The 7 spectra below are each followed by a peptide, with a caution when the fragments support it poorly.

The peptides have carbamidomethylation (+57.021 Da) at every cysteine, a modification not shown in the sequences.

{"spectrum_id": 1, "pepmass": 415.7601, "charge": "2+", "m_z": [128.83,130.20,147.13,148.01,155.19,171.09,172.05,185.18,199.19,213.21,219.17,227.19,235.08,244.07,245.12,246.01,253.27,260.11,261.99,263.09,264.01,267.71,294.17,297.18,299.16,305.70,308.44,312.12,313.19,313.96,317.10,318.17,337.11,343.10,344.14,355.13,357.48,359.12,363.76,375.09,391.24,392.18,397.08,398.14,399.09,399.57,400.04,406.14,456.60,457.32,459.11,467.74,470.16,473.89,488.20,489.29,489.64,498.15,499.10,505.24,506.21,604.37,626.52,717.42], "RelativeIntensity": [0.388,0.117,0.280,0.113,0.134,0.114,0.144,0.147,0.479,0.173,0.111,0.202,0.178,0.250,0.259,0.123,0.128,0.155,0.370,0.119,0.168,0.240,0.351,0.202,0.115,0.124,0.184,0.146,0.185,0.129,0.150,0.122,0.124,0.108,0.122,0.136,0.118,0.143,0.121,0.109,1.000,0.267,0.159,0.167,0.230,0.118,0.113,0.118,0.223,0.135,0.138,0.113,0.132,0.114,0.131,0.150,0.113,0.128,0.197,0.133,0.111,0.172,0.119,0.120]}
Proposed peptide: LLVNPFK [0.99]
Precursor mass error: -0.6 ppm
Cleavages seen: 6 of 6
What each peak is:
147.13  y1
199.19  a2
227.19  b2
253.27  y4²⁺
294.17  y2
391.24  y3
392.18  y3 M+1
505.24  y4
604.37  y5
717.42  y6

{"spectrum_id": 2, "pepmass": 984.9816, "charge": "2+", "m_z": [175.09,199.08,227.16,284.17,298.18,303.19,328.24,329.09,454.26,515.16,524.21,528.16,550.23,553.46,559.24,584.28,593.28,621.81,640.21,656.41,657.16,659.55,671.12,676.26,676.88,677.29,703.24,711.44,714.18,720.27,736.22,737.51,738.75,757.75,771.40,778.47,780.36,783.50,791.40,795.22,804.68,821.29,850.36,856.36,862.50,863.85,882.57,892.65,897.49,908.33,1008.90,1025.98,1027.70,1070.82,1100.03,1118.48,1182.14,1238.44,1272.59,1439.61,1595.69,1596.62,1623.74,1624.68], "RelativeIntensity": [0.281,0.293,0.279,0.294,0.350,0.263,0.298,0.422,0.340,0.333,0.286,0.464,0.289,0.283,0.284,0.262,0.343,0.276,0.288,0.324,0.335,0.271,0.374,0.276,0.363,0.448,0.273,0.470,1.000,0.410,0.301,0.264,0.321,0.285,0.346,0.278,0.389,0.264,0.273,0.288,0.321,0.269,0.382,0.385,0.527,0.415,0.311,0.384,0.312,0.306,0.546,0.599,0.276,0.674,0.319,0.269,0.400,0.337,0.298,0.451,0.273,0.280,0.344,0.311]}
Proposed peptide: FEDEEIREYLDAIQAK [0.45]
What each peak is:
328.24  y3-H2O
720.27  b11²⁺
1439.61  b11
1595.69  a13
1623.74  b13
1624.68  b13 M+1

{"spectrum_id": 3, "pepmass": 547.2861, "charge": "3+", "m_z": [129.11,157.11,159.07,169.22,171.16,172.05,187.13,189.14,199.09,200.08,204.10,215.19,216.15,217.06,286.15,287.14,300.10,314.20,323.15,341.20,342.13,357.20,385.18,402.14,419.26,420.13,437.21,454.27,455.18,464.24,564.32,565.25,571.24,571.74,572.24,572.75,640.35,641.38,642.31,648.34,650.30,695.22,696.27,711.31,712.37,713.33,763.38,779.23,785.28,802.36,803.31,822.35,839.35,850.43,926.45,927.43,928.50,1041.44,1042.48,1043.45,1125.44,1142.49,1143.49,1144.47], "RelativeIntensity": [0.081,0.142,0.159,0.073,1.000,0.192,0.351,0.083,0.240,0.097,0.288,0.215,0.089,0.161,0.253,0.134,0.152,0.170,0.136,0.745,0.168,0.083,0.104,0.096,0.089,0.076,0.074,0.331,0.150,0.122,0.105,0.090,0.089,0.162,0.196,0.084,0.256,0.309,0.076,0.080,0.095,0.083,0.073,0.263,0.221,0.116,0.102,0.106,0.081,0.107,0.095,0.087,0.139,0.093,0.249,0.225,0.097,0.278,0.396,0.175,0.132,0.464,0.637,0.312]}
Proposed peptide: VVDAITDSQAWLHGK [0.99]
Precursor mass error: -0.1 ppm
Cleavages seen: 12 of 14
What each peak is:
129.11  y1-H2O
159.07  imm W
171.16  a2
199.09  b2
204.10  y2
286.15  a3
314.20  b3
323.15  y3-H2O
341.20  y3
357.20  a4
385.18  b4
437.21  y4-NH3
454.27  y4
464.24  y8²⁺
572.24  y10²⁺
640.35  y5
641.38  b12-H2O²⁺
650.30  b12²⁺
711.31  y6
822.35  y7-NH3
839.35  y7
926.45  y8
1041.44  y9
1142.49  y10

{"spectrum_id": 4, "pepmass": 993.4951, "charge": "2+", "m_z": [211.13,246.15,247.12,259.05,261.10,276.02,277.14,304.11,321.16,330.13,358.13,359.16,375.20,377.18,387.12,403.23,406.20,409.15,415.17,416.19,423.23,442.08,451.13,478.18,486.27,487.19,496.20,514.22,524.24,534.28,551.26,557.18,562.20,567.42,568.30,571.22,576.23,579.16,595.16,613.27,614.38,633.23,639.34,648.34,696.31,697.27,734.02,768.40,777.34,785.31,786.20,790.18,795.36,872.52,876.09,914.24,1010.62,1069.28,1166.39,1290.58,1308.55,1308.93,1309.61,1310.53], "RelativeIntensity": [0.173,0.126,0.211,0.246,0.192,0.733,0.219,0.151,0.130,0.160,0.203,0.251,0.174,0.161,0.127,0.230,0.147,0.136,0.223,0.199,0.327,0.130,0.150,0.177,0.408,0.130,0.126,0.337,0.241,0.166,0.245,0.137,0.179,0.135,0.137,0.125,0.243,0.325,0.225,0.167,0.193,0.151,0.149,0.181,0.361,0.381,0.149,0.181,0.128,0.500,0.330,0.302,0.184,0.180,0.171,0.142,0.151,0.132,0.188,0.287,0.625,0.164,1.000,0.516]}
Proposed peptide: GVFQFVPGNGSTVGDFMVK [0.99]
Precursor mass error: +2.0 ppm
Cleavages seen: 9 of 18
What each peak is:
246.15  y2
276.02  a3
304.11  b3
359.16  y3-H2O
377.18  y3
415.17  b4-NH3
524.24  y4
551.26  a5
562.20  b5-NH3
579.16  b5
639.34  y5
696.31  y6
777.34  y7-H2O
795.36  y7
1290.58  b13
1308.55  y13

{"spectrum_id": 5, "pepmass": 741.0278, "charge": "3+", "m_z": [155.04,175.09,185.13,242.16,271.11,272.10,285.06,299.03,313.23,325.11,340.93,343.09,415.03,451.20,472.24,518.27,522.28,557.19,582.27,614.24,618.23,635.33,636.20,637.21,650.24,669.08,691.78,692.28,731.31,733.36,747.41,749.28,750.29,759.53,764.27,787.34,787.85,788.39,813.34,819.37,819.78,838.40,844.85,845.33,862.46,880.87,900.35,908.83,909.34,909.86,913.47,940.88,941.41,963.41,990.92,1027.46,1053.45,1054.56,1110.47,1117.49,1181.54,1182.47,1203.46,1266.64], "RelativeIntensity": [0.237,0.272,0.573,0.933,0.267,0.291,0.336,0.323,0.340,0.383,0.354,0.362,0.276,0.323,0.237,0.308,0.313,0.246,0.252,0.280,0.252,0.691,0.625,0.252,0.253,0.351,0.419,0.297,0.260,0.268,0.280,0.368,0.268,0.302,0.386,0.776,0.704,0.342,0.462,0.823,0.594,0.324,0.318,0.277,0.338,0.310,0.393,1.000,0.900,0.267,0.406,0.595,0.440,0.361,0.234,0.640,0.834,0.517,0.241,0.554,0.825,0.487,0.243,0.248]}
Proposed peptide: AGIVGADGPTHQGM(ox)YDIAYLR [0.99]
Precursor mass error: -0.8 ppm
Cleavages seen: 10 of 20
What each peak is:
175.09  y1
242.16  b3
271.11  y2-NH3
451.20  y3
522.28  y4
614.24  y10-H2O²⁺
618.23  y5-NH3
635.33  y5
691.78  y11²⁺
733.36  y6-NH3 or y12-H2O²⁺
819.37  y14²⁺
913.47  y7
940.88  y17²⁺
990.92  y18²⁺
1117.49  y9

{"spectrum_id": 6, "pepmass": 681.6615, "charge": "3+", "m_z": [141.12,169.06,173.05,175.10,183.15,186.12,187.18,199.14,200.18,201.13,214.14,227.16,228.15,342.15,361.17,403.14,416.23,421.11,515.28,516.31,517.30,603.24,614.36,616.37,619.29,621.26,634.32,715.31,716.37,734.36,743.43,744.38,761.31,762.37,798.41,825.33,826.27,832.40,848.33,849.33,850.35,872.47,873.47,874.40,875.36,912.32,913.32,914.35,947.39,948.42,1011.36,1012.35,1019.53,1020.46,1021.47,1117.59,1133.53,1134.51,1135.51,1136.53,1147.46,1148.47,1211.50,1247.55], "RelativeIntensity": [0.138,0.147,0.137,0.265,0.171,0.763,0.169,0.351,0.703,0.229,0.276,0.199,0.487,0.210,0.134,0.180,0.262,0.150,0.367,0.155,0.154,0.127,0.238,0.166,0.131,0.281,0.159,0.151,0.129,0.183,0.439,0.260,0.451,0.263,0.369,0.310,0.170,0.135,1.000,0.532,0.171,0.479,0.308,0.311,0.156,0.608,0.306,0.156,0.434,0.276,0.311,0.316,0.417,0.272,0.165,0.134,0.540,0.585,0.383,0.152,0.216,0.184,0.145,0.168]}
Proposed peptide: NVFGDTVVSIVSGM(ox)SETER [0.99]
Precursor mass error: +0.0 ppm
Cleavages seen: 9 of 18
What each peak is:
175.10  y1
186.12  a2
214.14  b2
361.17  b3
515.28  b5-H2O
516.31  b5-H2O M+1
603.24  y5-H2O
616.37  b6-H2O
621.26  y5
634.32  b6
715.31  b7-H2O
825.33  y7
826.27  y7 M+1
832.40  b8
912.32  y8
913.32  y8 M+1
1011.36  y9
1211.50  y11

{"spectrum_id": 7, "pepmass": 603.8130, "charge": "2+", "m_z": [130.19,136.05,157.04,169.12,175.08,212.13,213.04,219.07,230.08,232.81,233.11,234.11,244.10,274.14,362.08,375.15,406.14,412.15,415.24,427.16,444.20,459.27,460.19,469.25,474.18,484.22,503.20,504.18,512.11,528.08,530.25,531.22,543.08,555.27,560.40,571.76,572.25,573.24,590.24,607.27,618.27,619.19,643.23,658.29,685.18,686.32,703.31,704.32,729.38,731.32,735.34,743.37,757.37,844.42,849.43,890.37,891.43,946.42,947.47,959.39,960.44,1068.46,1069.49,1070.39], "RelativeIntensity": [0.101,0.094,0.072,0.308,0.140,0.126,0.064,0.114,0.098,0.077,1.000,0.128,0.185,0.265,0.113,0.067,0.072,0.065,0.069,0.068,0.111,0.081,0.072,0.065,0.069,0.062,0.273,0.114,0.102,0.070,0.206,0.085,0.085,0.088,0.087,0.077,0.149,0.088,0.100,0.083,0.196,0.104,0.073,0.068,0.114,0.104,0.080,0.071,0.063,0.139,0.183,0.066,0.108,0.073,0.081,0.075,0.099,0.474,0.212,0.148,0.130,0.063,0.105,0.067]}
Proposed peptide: M(ox)LPNYQSLPK [0.99]
Precursor mass error: +0.0 ppm
Cleavages seen: 7 of 9
What each peak is:
136.05  imm Y
233.11  a2
244.10  y2
427.16  y4-NH3
444.20  y4
530.25  y9²⁺
555.27  y5-NH3
572.25  y5
607.27  a5
618.27  b5-NH3
619.19  b5-NH3 M+1
735.34  y6
849.43  y7
946.42  y8
947.47  y8 M+1

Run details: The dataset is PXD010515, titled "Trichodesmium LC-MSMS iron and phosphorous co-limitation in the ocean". This sample is of Trichodesmium erythraeum IMS101 origin. Sample conditions: strain: IMS101. Protease for the digest: trypsin. Spectra from Orbitrap Fusion. MS2 resolution: low (0.5 m/z tolerance).